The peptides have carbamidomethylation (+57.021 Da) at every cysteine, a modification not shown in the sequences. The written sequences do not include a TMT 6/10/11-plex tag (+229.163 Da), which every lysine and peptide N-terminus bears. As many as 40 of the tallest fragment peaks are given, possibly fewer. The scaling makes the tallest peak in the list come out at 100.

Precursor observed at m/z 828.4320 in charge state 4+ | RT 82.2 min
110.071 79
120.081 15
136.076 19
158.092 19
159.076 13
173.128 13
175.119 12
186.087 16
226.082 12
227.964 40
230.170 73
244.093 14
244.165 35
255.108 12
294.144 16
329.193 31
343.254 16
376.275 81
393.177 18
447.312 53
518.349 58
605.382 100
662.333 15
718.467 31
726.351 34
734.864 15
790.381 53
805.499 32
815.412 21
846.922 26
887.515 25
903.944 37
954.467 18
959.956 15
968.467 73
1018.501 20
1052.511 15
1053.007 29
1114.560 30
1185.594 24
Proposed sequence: QAEQELADAHEQLNEVSAQNASISAAK - 0.99
Elemental formula: C133[13C]8H230N38[15N]2O51; Precursor error: +4.4 ppm; Intensity explained: 75%; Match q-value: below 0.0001
Assignments:
110.071 79 immonium H
120.081 15 n/a
136.076 19 n/a
158.092 19 internal-NA-CO
159.076 13 internal-SA
173.128 13 n/a
175.119 12 n/a
186.087 16 internal-NA
226.082 12 internal-NE-H2O
227.964 40 n/a
230.170 73 cleaved tag
244.093 14 internal-NE
244.165 35 n/a
255.108 12 n/a
294.144 16 n/a
329.193 31 n/a
343.254 16 n/a
376.275 81 y1+
393.177 18 n/a
447.312 53 y2+
518.349 58 y3+
605.382 100 y4+
662.333 15 n/a
718.467 31 y5+
726.351 34 b11++
734.864 15 n/a
790.381 53 b12++
805.499 32 y6+
815.412 21 b5+
846.922 26 b13++
887.515 25 n/a
903.944 37 b14++
954.467 18 n/a
959.956 15 b15-NH3++
968.467 73 b15++
1018.501 20 n/a
1052.511 15 b17-H2O++
1053.007 29 b17-NH3++
1114.560 30 b8+
1185.594 24 b9+

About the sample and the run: The analysed material came from Drosophila melanogaster. Conditions of this sample: material: embryos; time: 18-24 h after egg laying; extract: anti-HA immunoprecipitation; mixed conditions: BRWD3-HA IP and Oregon-R control IP, 3 replicates each. Proteins were digested with trypsin. Acquired on Orbitrap Fusion with HCD.